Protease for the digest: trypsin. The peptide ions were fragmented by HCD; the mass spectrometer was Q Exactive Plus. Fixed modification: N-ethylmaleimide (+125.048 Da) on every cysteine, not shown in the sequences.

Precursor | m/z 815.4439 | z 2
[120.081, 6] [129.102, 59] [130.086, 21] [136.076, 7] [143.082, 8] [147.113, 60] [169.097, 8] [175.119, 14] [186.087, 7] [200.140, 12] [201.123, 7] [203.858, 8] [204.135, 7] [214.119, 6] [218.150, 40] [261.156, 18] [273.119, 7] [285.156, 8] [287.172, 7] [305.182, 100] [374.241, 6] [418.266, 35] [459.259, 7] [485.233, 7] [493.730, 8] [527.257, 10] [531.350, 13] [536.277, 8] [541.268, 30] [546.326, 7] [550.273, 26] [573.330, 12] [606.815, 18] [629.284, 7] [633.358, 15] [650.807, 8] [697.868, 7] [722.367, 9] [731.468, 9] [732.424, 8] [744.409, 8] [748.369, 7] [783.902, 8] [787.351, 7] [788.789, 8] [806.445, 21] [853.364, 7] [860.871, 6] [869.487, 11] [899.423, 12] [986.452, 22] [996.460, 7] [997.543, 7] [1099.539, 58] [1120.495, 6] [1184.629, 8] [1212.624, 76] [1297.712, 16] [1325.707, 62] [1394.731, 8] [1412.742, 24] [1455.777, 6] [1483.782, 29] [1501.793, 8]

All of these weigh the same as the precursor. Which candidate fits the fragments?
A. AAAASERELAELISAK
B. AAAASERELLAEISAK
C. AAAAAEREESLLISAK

Answer: C
Counting the matched b and y ions gives 16 for A, 13 for B and 22 for C.

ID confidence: 99%
Peak annotations: y1 147.11; y2 218.15; y3 305.18; y4 418.27; y5 531.35; y7 731.47; y10++ 573.33; y14++ 744.41; b2 143.08; b3 214.12; b4 285.16; b6 485.23; b9 899.42; b10 986.45; b10++ 493.73; b11 1099.54; b11++ 550.27; b12 1212.62; b12++ 606.82; b13 1325.71; b14 1412.74; b15 1483.78; y1-H2O 129.10; y1-NH3 130.09; y2-H2O 200.14; y2-NH3 201.12; y3-H2O 287.17; b11-H2O++ 541.27; b14-H2O 1394.73; b14-H2O++ 697.87; a12 1184.63; a13 1297.71; a15 1455.78; parent-H2O++ 806.45